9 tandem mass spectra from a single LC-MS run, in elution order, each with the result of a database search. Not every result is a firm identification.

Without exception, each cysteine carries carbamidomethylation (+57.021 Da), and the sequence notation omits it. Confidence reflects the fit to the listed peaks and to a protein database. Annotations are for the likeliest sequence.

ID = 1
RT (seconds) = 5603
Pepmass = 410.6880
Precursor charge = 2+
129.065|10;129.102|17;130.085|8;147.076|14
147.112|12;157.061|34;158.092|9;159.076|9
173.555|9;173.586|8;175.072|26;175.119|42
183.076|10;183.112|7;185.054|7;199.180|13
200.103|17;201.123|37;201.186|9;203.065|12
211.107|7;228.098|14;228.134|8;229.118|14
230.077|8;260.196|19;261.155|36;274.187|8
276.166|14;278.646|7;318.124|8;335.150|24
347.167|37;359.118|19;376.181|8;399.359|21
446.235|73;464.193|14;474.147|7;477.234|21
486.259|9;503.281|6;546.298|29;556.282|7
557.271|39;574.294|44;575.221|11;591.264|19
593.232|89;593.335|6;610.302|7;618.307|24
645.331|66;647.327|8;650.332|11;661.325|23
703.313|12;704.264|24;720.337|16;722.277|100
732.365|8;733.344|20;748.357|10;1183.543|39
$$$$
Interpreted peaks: 129.10 = y1-H2O+, 130.09 = y1-NH3+, 147.11 = y1+, 175.07 = a2+, 185.05 = b2-H2O+, 203.07 = b2+, 260.20 = y2+, 486.26 = y4-NH3+, 503.28 = y4+, 618.31 = y5+
Proposed sequence: SDDQDIK
Confidence: 80%

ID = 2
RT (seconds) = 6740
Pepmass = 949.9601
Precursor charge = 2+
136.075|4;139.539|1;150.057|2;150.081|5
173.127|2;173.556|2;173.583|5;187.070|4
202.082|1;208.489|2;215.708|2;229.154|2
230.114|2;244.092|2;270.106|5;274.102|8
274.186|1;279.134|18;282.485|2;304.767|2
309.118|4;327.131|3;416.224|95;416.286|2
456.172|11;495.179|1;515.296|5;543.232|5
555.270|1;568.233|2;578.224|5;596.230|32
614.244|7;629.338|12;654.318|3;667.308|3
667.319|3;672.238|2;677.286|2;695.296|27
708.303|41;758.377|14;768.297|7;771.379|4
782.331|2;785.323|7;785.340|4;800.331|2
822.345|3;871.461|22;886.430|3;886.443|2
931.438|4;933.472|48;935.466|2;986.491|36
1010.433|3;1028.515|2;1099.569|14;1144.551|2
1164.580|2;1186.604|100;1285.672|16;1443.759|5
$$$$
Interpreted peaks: 187.07 = int. GE, 244.09 = int. EN, 270.11 = b3+, 274.10 = int. SGE, 309.12 = b4-H2O+, 327.13 = b4+, 416.22 = y4+, 456.17 = b5+, 495.18 = b6-H2O+, 515.30 = y5+, 596.23 = b7-H2O+, 614.24 = b7+, 629.34 = y6+, 695.30 = b8-H2O+, 758.38 = y7+, 782.33 = b9-H2O+, 800.33 = b9+, 871.46 = y8+, 986.49 = y9+, 1010.43 = b11-H2O+, 1099.57 = y10+, 1186.60 = y11+, 1285.67 = y12+, 1443.76 = y14+
Proposed sequence: [Gln->pyro-Glu]-QASGEGTVSLDLENVPSGR
Confidence: 99%

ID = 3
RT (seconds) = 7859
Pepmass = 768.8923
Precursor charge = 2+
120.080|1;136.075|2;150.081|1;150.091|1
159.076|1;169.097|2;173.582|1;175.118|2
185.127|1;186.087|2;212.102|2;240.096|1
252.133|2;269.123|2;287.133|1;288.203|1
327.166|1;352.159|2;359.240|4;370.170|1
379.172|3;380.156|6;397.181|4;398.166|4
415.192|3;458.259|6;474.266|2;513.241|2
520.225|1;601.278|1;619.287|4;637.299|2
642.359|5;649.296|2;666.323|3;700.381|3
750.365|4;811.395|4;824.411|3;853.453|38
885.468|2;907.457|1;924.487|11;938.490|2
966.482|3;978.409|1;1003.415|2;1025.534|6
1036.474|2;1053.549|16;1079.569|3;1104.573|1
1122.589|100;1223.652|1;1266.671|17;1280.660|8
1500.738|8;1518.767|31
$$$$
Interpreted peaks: 159.08 = int. GT, 169.10 = int. AP, 175.12 = y1+, 185.13 = int. AI, 186.09 = b2+, 212.10 = int. PN, 240.10 = b3-NH3+, 287.13 = int. GAGT, 288.20 = y2+, 327.17 = int. AGTP, 359.24 = y3+, 397.18 = b5-H2O+, 398.17 = b5-NH3+, 415.19 = b5+, 474.27 = y4+, 642.36 = y6+, 666.32 = b8-H2O+, 853.45 = y8+, 907.46 = y9-NH3+, 924.49 = y9+, 1025.53 = y10+, 1104.57 = y11-H2O+, 1122.59 = y11+, 1280.66 = y13+
Proposed sequence: QGAGTPTAPNPADAIR
Confidence: 99%

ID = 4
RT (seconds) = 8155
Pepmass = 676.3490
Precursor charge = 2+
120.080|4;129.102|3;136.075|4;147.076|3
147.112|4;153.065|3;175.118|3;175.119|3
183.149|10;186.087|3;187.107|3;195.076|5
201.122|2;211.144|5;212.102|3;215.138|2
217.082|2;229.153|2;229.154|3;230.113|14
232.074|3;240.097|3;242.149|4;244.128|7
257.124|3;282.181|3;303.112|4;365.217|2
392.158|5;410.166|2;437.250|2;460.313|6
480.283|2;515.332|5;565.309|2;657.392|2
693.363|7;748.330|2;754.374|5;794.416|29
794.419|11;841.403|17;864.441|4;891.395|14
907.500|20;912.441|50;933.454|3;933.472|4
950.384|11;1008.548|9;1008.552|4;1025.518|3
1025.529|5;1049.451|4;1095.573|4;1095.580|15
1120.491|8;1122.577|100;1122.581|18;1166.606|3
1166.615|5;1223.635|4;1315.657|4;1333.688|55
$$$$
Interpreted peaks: 136.08 = imm. Y, 175.12 = y1+, 186.09 = b2+, 240.10 = b3-NH3+, 257.12 = b3+, 437.25 = y3+, 565.31 = y4+, 693.36 = y5+, 794.42 = y6+, 907.50 = y7+, 1008.55 = y8+, 1095.58 = y9+, 1166.62 = y10+, 1223.64 = y11+
Proposed sequence: QGASTITQQYVR
Confidence: 99%

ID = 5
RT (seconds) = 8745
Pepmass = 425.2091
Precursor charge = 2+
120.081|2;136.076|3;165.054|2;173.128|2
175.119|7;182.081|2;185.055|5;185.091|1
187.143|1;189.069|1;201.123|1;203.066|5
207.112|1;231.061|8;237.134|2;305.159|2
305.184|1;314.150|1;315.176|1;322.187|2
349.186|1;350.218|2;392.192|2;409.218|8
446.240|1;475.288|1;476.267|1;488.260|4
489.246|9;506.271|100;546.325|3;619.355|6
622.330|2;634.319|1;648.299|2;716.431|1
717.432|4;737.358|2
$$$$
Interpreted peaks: 120.08 = imm. F, 175.12 = y1+, 185.09 = int. PS, 203.07 = a2+, 231.06 = b2+, 305.16 = y2-NH3+, 322.19 = y2+, 392.19 = y3-NH3+, 409.22 = y3+, 488.26 = y4-H2O+, 489.25 = y4-NH3+, 506.27 = y4+, 619.36 = y5+
Proposed sequence: DDIPSFR
Confidence: 90%

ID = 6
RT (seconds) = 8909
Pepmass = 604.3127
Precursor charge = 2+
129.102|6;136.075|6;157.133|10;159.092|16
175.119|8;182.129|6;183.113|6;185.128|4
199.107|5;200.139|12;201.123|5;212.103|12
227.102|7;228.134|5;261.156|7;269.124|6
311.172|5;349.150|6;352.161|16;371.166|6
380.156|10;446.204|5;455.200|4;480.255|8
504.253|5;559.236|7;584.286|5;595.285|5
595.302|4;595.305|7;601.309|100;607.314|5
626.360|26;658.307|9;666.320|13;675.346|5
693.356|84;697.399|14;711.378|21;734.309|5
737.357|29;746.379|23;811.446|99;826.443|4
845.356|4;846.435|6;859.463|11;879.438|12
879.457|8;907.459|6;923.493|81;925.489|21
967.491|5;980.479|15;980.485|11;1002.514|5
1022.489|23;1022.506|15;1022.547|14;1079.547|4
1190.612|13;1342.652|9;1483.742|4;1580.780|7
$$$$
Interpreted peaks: 129.10 = y1-H2O+, 159.09 = imm. W, 261.16 = y2+, 269.12 = int. GPN, 380.16 = b5-NH3+, 455.20 = int. PGWN, 504.25 = y4+, 584.29 = y5-NH3+, 595.31 = precursor-H2O++, 601.31 = y5+, 607.31 = b7+, 811.45 = y7+, 925.49 = y8+, 1022.55 = y9+, 1079.55 = y10+
Proposed sequence: GAGPNPLPGWNK
Confidence: 95%

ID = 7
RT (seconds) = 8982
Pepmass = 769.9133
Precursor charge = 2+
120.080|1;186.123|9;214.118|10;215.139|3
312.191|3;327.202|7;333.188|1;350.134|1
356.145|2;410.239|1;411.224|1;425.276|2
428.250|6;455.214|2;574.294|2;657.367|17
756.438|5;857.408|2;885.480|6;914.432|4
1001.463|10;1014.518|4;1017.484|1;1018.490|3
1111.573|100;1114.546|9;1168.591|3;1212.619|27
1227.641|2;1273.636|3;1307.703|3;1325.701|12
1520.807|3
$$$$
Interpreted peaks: 312.19 = b3+, 425.28 = b4+, 574.29 = y5+, 857.41 = y8+, 914.43 = y9+, 1001.46 = y10+, 1114.55 = y11+, 1227.64 = y12+
Proposed sequence: TPLIISGPADGDLNR
Confidence: 90%
Probable second peptide in the scan: NVLTPEEVPQVSAR/2 at m/z 769.91, with 214.12 = b2+, 327.20 = b3+, 333.19 = y3+, 428.25 = b4+, 657.37 = y6+, 756.44 = y7+, 885.48 = y8+, 1014.52 = y9+, 1111.57 = y10+, 1212.62 = y11+, 1325.70 = y12+

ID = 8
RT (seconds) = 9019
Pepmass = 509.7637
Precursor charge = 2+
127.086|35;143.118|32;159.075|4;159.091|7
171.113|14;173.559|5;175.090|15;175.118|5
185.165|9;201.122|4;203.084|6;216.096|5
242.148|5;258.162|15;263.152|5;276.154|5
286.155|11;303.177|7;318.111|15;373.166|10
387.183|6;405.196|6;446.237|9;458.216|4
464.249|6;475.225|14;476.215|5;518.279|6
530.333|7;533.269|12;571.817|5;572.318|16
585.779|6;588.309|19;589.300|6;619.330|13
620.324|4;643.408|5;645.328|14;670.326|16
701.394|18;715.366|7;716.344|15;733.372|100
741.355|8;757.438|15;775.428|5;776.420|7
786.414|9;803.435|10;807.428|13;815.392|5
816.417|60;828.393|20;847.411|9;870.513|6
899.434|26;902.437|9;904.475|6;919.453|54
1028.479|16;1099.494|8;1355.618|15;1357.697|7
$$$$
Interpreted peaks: 159.09 = imm. W, 258.16 = a2+, 276.15 = y2+, 286.16 = b2+, 387.18 = y3-H2O+, 405.20 = y3+, 518.28 = y4+, 619.33 = y5+, 715.37 = y6-H2O+, 716.34 = y6-NH3+, 733.37 = y6+, 902.44 = y7-NH3+, 919.45 = y7+
Proposed sequence: VWNTLEEK
Confidence: 98%

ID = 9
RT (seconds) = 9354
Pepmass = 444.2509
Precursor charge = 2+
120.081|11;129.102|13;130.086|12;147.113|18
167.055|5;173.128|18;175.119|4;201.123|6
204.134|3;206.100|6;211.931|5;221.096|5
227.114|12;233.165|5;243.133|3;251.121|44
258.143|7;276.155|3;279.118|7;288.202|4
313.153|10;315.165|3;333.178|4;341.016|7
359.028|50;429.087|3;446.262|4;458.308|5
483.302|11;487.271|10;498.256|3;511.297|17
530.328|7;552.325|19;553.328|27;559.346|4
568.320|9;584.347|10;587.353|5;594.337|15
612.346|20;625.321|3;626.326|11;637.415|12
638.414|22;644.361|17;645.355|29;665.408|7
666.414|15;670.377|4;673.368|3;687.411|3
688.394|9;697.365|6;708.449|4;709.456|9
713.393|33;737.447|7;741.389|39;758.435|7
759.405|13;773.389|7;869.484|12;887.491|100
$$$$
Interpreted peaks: 129.10 = y1-H2O+, 130.09 = y1-NH3+, 147.11 = y1+, 227.11 = b2-NH3+, 258.14 = y2-H2O+, 276.16 = y2+, 483.30 = a5+, 511.30 = b5+, 584.35 = a6+, 594.34 = b6-H2O+, 612.35 = b6+, 644.36 = y6+, 713.39 = a7+, 741.39 = b7+, 887.49 = precursor+
Proposed sequence: SRPGLTEK
Confidence: 70%

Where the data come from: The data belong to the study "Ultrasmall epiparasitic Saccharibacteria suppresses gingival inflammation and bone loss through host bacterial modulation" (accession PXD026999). Sample organism: Schaalia odontolytica. The study asks how association with the ultrasmall epibiont Saccharibacteria (TM7) changes its host bacterium Schaalia odontolytica XH001 and its ability to induce periodontal inflammation. Cell wall proteomes of XH001 cultures with and without the TM7 epibiont (5 biological replicates each) were compared by nanoLC-MS/MS. Protease used: trypsin. Instrument | Orbitrap Fusion.